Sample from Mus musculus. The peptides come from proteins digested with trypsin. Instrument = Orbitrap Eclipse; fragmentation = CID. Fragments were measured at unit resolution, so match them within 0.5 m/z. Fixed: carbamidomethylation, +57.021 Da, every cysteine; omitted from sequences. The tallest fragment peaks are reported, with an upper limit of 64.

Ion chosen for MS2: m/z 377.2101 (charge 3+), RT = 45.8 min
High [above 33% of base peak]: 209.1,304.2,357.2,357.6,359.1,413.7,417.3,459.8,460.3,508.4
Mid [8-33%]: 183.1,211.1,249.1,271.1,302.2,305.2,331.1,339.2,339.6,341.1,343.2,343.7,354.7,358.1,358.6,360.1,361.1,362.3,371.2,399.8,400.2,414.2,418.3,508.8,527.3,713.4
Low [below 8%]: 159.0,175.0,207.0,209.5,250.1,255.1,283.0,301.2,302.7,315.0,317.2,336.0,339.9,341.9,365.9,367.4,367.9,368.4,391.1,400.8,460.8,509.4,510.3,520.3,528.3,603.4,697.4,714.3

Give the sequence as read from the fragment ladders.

With a charge of 3+, the precursor at m/z 377.2101 amounts to 1128.608 Da as a neutral molecule.

In the y series, reading runs from the C-terminus and begins at water plus a proton (19.018):
y1 175.0: +156.0 = R
y2 304.2: +129.2 = E
y3 417.3: +113.1 = L/I
y4 603.4: +186.1 = W
From the final y ion to the full peptide (MH+): 526.2 = residues not identified by this step

b series, N-terminal end first, starting from the mass of a proton (1.007):
b2 301.2: +300.2 = possibly H + Y, or N + W (order not shown)
b3 414.2: +113.0 = L/I
b4 527.3: +113.1 = L/I
b5 713.4: +186.1 = W
Gap from the last b ion to MH+ - H2O: 398.2 = residues not identified by this step

What the steps support is <gap 300.2>LLWLER; they leave the rest open. L stands for leucine or isoleucine, which have the same mass.

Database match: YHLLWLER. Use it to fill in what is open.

300.2 Da is YH, whose residues add up to 300.122.
Its calculated mass is 1128.608 Da, and the precursor gives 1128.608.

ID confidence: 0.99
Fragment ions: 175.0 [y1], 304.2 [y2], 417.3 [y3], 209.1 [y3^2+], 603.4 [y4], 302.2 [y4^2+], 359.1 [y5^2+], 301.2 [b2], 414.2 [b3], 527.3 [b4], 713.4 [b5], 357.2 [b5^2+], 413.7 [b6^2+], 400.2 [y3-NH3], 371.2 [p-H2O^3+], 159.0 [immonium W], 418.3 [y3 isotope], 528.3 [b4 isotope], 714.3 [b5 isotope]